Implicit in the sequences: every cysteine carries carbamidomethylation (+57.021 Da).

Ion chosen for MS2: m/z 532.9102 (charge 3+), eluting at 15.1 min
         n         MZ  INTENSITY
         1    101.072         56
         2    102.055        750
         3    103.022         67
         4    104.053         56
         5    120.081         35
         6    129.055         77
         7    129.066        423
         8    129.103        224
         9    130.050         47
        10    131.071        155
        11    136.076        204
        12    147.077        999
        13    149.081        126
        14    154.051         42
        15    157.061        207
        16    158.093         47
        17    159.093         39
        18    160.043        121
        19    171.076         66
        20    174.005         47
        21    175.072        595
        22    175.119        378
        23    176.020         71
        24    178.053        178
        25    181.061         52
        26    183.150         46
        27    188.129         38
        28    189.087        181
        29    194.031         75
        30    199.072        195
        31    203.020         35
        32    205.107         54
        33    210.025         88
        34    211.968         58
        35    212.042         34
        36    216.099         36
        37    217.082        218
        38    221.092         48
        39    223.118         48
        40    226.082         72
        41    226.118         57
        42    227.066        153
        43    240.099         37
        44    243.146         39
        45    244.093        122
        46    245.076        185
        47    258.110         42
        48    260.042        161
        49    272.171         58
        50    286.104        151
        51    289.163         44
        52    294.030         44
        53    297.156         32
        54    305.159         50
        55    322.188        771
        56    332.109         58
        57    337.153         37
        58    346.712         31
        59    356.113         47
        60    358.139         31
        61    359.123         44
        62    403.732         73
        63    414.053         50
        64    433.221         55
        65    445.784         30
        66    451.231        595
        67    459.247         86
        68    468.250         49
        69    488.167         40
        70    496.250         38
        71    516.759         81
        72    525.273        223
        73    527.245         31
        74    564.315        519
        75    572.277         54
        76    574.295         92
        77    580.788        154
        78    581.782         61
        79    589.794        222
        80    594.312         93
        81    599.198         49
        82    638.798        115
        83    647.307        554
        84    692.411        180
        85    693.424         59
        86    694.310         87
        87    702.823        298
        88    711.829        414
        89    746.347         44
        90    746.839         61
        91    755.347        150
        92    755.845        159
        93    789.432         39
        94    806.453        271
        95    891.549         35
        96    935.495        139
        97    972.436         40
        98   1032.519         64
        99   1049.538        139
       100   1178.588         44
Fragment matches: 147.08 (a2), 322.19 (y2), 102.06 (immonium E), 175.07 (b2), 451.23 (y3), 647.31 (y10++), 564.32 (y4), 711.83 (y11++), 175.12 (y1), 702.82 (y11-H2O++), 806.45 (y6), 525.27 (y8++), 589.79 (y9++), 217.08 (internal SE), 157.06 (b2-H2O), 199.07 (internal SE-H2O), 245.08 (internal ED), 189.09 (internal SE-CO), 692.41 (y5), 755.85 (y12++ 13C), 580.79 (y9-H2O++), 227.07 (internal ED-H2O), 286.10 (b3-H2O), 755.35 (y12++), 1049.54 (y8), 935.50 (y7), 244.09 (internal EN), 638.80 (y10-NH3++), 459.25 (y7-H2O++), 516.76 (y8-NH3++), 403.73 (y6++), 226.08 (internal EN-H2O), 1032.52 (y8-NH3), 746.84 (y12-NH3++), 332.11 (internal SED), 226.12 (y3++), 433.22 (y3-H2O), 305.16 (y2-NH3), 468.25 (y7++), 158.09 (y1-NH3), 746.35 (y12-H2O++), 1178.59 (y9), 789.43 (y6-NH3), 243.15 (internal NK), 216.10 (internal EN-CO), 120.08 (immonium F), 346.71 (y5++)
Candidate: SSEDENENKIEFR (firm, 99%)
Modified residues: none; Chemical formula: C65H101N19O28; Backbone bonds with an ion: 12 of 12; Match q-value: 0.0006; Protein match: BTB/POZ domain-containing protein KCTD3 (KCTD3, Q9Y597); Protein positions: 742-754; Organism: Homo sapiens; Precursor neutral mass: 1595.709 Da

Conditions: The sample was sourced from Homo sapiens. Sample details: treatment: anti-DDX4 immunoprecipitation; extract: immunoprecipitate. Proteolysis was carried out with trypsin. Instrument used: LTQ Orbitrap Elite. Fragmentation used: HCD.